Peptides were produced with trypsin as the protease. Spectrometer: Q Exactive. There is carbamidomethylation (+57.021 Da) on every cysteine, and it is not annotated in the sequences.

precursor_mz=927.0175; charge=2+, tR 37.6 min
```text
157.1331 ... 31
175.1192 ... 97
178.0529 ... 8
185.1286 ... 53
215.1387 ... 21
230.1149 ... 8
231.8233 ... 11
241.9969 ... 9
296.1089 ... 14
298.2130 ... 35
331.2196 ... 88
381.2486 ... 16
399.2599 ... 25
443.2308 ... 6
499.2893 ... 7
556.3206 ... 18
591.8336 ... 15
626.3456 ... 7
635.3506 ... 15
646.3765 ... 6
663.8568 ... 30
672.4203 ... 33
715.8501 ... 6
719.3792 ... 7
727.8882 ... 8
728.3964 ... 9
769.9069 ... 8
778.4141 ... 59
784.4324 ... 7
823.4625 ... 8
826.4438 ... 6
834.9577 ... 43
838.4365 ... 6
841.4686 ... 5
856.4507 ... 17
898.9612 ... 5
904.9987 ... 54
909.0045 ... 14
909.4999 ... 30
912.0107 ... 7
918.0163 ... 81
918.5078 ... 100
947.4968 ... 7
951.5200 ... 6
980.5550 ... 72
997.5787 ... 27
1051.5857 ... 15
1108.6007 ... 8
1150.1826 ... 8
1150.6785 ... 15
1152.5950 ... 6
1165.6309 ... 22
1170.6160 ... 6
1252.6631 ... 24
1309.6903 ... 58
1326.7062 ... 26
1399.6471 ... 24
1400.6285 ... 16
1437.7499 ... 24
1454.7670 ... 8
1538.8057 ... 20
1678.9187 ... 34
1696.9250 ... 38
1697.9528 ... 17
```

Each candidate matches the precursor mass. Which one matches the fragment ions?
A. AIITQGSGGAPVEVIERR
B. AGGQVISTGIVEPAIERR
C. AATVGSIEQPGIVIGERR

The answer is A. Matched fragment ions of the b and y series: 18 for A, 3 for B and 3 for C.

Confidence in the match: 99%
Ions assigned:
175.1192 → y1
331.2196 → y2
672.4203 → y5
997.5787 → y8
591.8336 → y11++
635.3506 → y12++
1326.7062 → y13
663.8568 → y13++
1454.7670 → y14
727.8882 → y14++
778.4141 → y15++
834.9577 → y16++
185.1286 → b2
298.2130 → b3
399.2599 → b4
728.3964 → b8
856.4507 → b10
1678.9187 → b17
443.2308 → y3-NH3
556.3206 → y4-NH3
784.4324 → y6-NH3
980.5550 → y8-NH3
1051.5857 → y9-NH3
1108.6007 → y10-NH3
1165.6309 → y11-NH3
1252.6631 → y12-NH3
626.3456 → y12-H2O++
1309.6903 → y13-NH3
1437.7499 → y14-NH3
719.3792 → y14-NH3++
1538.8057 → y15-NH3
769.9069 → y15-NH3++
826.4438 → y16-NH3++
381.2486 → b4-H2O
838.4365 → b10-H2O
157.1331 → a2
918.0163 → precursor-H2O++
918.5078 → precursor-NH3++
215.1387 → internal IT
230.1149 → internal TQ